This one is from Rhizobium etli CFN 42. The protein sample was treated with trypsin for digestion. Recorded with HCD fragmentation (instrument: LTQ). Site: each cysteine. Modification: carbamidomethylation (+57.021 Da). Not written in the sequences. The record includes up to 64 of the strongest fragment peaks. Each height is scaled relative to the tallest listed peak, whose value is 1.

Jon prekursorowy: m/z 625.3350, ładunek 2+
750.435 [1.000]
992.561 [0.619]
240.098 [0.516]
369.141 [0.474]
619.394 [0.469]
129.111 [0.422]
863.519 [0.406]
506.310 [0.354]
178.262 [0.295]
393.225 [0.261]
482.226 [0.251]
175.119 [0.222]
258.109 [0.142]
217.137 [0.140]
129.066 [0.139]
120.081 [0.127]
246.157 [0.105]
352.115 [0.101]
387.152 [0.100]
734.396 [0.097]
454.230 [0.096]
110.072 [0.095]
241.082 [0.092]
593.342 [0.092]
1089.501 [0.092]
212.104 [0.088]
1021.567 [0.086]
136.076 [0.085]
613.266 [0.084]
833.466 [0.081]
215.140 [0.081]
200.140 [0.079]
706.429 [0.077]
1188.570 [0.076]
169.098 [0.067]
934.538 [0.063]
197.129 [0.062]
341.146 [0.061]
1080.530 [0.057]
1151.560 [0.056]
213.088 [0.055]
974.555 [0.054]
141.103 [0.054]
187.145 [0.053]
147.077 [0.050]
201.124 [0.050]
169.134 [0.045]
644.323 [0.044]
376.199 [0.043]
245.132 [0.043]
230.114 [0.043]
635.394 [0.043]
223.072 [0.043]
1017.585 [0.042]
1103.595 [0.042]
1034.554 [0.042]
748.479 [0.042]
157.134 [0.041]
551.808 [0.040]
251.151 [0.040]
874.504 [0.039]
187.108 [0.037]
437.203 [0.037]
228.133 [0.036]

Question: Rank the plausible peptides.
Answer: EQEIMLLFAR
Match confidence: confident

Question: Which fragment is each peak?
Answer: 120.081 imm(F) | 175.119 y1 | 217.137 int. IM-28 | 230.114 a2 | 240.098 b2-18 | 241.082 b2-17 | 245.132 int. IM | 246.157 y2 | 258.109 b2 | 369.141 b3-18 | 376.199 y3-17 | 387.152 b3 | 393.225 y3 | 482.226 b4-18 | 506.310 y4 | 551.808 y9-18^2 | 613.266 b5-18 | 619.394 y5 | 750.435 y6 | 863.519 y7 | 974.555 y8-18 | 992.561 y8 | 1103.595 y9-17

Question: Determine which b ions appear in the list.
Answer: b2 and b3.

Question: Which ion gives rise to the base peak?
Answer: m/z 750.435 is labelled y6, which refers to the last 6 residues (MLLFAR), charge 1+.

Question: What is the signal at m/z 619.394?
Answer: Peak at m/z 619.394, assigned y5: the last 5 residues (LLFAR), charge 1+.

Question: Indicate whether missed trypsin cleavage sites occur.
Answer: No missed cleavages.